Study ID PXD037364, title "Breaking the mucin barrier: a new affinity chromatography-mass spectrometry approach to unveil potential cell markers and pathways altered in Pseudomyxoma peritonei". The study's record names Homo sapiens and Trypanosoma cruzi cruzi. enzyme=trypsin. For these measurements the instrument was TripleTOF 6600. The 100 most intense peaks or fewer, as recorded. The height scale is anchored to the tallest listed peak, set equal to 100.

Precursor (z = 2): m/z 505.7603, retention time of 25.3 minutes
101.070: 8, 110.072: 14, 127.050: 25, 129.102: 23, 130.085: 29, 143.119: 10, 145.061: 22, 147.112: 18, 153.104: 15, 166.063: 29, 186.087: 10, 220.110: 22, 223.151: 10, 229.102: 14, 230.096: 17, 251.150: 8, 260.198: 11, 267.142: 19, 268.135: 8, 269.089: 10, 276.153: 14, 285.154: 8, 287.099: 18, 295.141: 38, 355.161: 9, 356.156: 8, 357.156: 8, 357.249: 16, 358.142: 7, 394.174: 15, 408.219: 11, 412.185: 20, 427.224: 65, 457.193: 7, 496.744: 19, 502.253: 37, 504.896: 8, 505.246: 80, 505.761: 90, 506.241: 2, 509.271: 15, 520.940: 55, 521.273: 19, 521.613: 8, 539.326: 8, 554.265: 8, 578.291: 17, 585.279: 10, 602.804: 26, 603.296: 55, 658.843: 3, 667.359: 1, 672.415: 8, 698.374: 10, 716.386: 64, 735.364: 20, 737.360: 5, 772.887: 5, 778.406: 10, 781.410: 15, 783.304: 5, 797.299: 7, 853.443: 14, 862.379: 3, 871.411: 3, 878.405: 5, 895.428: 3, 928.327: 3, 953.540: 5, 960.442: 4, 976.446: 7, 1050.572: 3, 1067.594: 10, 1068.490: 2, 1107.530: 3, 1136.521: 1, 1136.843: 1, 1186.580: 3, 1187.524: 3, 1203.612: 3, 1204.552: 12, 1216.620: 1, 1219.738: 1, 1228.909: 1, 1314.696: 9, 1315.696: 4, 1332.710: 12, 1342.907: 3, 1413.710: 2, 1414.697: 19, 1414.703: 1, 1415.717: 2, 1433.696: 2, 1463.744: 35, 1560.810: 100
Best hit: FFLTPEEK (prob. 60%); else FFTLPEEK (prob. 15%)
Peak assignments under the best match: 129.102 is y1-H2O; 130.085 is y1-NH3; 147.112 is y1; 267.142 is a2; 276.153 is y2; 295.141 is b2; 408.219 is b3; 457.193 is internal-TPEE; 502.253 is y4; 505.761 is precursor^2; 509.271 is b4; 585.279 is y5-H2O; 603.296 is y5; 698.374 is y6-H2O; 716.386 is y6; 735.364 is b6